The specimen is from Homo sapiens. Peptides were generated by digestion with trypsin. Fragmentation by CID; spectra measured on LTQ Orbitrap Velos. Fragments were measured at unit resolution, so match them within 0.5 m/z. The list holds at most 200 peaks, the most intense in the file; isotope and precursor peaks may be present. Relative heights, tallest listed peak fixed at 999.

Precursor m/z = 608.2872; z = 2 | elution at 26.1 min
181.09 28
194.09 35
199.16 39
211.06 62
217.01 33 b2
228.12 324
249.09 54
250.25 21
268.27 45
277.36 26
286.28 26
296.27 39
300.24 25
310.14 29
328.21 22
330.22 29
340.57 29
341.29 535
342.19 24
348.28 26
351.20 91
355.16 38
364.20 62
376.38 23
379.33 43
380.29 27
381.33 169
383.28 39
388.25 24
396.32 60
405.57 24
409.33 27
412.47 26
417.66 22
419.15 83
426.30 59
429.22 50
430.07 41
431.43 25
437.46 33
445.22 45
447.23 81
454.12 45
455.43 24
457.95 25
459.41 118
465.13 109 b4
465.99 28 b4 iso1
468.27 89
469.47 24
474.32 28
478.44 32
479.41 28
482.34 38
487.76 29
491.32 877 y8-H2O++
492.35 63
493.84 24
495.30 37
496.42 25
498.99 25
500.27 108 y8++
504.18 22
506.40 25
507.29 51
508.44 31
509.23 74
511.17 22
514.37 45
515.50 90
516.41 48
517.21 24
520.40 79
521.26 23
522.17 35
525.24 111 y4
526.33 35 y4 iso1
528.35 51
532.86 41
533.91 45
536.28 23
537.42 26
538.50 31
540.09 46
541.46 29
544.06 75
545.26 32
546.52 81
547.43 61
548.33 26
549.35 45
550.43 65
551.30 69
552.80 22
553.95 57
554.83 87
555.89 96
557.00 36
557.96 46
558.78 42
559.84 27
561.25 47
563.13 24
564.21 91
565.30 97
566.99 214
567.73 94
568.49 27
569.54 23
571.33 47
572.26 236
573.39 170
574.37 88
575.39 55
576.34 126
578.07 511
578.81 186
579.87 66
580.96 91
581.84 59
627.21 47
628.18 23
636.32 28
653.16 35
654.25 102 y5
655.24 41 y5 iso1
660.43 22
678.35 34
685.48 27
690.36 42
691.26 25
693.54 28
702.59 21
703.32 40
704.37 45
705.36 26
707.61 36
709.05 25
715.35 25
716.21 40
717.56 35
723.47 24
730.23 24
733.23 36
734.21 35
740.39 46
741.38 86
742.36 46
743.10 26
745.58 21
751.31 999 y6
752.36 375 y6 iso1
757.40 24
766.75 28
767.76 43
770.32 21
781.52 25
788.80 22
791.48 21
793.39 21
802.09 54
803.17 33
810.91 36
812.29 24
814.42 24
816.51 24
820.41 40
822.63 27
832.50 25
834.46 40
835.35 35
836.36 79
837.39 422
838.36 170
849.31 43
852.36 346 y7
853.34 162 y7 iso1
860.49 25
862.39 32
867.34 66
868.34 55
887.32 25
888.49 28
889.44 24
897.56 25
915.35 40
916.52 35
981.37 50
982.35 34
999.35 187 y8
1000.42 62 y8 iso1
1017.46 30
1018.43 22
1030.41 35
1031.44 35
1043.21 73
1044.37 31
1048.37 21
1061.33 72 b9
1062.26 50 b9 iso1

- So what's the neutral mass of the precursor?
  Neutral mass: 1214.560 Da; formula: (m/z − 1.00728) × 2.

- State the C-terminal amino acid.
  The residue is lysine (K).

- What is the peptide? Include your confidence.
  {"SEM[+15.9949]TPEELQK[+8.0142]": "99%"}

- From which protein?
  Small nuclear ribonucleoprotein Sm D2 (SNRPD2, P62316), residues 9 to 18.

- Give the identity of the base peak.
  The signal at m/z 751.31 is annotated y6: the last 6 residues (PEELQK), charge 1+.

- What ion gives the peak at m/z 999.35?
  The ion y8 gives the peak at m/z 999.35; it corresponds to the last 8 residues (MTPEELQK), charge 1+.

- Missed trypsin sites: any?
  There are none.